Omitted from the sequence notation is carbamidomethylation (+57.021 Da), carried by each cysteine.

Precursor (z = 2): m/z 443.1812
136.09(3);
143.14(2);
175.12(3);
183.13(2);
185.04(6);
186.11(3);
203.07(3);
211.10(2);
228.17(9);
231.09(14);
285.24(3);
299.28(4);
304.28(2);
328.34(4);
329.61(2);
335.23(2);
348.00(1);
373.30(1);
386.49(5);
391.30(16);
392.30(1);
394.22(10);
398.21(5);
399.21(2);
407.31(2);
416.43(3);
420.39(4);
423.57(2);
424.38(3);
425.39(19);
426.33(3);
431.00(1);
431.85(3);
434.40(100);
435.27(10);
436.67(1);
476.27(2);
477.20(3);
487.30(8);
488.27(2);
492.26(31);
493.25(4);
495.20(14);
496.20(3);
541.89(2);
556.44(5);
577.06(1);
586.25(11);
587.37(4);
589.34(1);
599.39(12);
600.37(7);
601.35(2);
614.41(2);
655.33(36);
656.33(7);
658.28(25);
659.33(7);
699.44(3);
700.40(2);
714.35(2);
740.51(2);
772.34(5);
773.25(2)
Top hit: DDYTSER
Match probability: 0.95
Next best: n/a
Elemental formula: C35H52N10O17
Precursor error: -3.8 ppm
Intensity explained: 54%
Cleavages seen: 4 of 6
Observed mass: 884.348 Da
Peak labels: y1 at 175.12, y3 at 391.30, y4 at 492.26, y5 at 655.33, b2 at 231.09, b3 at 394.22, b4 at 495.20, b4-H2O at 477.20, a2 at 203.07, precursor-H2O(2+) at 434.40, Y immonium at 136.09, y3 13C at 392.30, y4 13C at 493.25, b4 13C at 496.20, y5 13C at 656.33

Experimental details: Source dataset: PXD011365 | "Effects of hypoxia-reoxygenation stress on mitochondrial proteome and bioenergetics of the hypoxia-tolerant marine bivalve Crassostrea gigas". The biological material was derived from Magallana gigas. The sample: material: gill mitochondria; extract: phosphoprotein-enriched mitochondrial proteins. Protease: trypsin. The fragment scans are low resolution (about ±0.5 m/z).